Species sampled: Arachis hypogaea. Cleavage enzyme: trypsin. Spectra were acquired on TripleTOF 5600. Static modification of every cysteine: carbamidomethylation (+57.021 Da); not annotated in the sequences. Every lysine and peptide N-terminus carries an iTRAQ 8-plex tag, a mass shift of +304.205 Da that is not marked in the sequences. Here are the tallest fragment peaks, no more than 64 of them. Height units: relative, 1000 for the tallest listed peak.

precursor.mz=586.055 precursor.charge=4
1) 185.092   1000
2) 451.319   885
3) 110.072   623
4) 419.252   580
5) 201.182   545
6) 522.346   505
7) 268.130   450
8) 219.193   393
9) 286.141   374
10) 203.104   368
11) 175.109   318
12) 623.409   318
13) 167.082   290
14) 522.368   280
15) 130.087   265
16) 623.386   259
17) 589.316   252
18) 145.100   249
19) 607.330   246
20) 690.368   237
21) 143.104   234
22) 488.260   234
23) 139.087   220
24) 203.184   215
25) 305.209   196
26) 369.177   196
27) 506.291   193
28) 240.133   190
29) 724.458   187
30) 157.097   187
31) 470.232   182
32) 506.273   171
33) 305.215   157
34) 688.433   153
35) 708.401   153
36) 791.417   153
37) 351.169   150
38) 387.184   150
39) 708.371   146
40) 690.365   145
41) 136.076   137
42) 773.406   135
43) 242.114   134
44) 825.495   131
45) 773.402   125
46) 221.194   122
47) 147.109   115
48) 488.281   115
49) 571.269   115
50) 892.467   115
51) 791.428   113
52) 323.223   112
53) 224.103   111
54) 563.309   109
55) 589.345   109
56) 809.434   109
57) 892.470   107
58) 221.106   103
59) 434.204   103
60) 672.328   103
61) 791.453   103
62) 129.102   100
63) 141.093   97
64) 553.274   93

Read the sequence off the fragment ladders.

From precursor m/z 586.055 and charge 4+, the neutral mass comes to 2340.191 Da.

Reading the y ions from the C-terminus, with water plus a proton (19.018) as the start:
y1 451.319: +432.301 = K(+304.21)
y2 522.346: +71.027 = A
y3 623.409: +101.063 = T
y4 724.458: +101.049 = T
y5 825.495: +101.037 = T
Last y ion to whole peptide (MH+): 1515.70 = unidentified residues

Series: b; read from: N-terminus; start: a proton (1.007):
b1 419.252: +418.245 = N with the terminal +304.21
b2 506.291: +87.039 = S
b3 607.330: +101.039 = T
b4 708.371: +101.041 = T
b5 809.434: +101.063 = T

Given the precursor mass, the b ion at 809.434 and the y ion at 825.495 break bonds that are 707.28 apart: unidentified residues

What the steps support is NSTTT<gap 707.28>TTTAK; they leave the rest open.

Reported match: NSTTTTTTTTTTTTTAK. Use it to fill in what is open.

707.28: TTTTTTT, 707.334 by calculation
The whole peptide comes to 2340.248 Da, against 2340.191 measured.

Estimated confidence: 99%
Assignments: y(1) 451.319 | b(1) 419.252 | y(2) 522.346 | y(3) 623.409 | b(3)-H2O 589.316 | b(3) 607.330 | b(4)-H2O 690.368 | b(2) 506.291 | y(4) 724.458 | intact tag 305.215 | b(5)-H2O 791.417 | b(4) 708.371 | y(5) 825.495 | b(2)-H2O 488.281 | b(6)-H2O 892.467 | b(5) 809.434